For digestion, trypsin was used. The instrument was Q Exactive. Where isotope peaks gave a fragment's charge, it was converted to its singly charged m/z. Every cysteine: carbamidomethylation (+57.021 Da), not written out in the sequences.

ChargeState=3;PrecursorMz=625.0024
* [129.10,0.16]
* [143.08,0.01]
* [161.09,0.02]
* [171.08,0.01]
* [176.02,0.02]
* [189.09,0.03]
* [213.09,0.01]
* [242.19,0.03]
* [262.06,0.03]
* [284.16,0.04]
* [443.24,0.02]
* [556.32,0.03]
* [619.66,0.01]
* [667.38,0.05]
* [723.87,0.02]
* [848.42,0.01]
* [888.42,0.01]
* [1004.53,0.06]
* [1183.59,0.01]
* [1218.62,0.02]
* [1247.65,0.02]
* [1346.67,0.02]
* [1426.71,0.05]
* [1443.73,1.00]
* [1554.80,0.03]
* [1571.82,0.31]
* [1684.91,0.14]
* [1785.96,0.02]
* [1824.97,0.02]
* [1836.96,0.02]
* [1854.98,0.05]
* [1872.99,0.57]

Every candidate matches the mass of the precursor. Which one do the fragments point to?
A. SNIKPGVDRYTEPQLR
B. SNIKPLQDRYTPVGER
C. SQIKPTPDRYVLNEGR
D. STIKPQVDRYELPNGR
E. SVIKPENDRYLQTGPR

STIKPQVDRYELPNGR, choice D. Matched b and y ion counts: 1 for A, 1 for B, 2 for C, 11 for D and 2 for E.

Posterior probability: 99%
Peaks accounted for: 161.09 (a(2)+) | 171.08 (b(2)-H2O+) | 189.09 (b(2)+) | 242.19 (int(IK)) | 284.16 (b(3)-H2O+) | 443.24 (y(4)+) | 556.32 (y(5)+) | 848.42 (y(7)+) | 1004.53 (y(8)+) | 1218.62 (y(10)+) | 1346.67 (y(11)+) | 1426.71 (y(12)-NH3+) | 1443.73 (y(12)+) | 1554.80 (y(13)-NH3+) | 1571.82 (y(13)+) | 1684.91 (y(14)+) | 1785.96 (y(15)+) | 1872.99 (precursor+)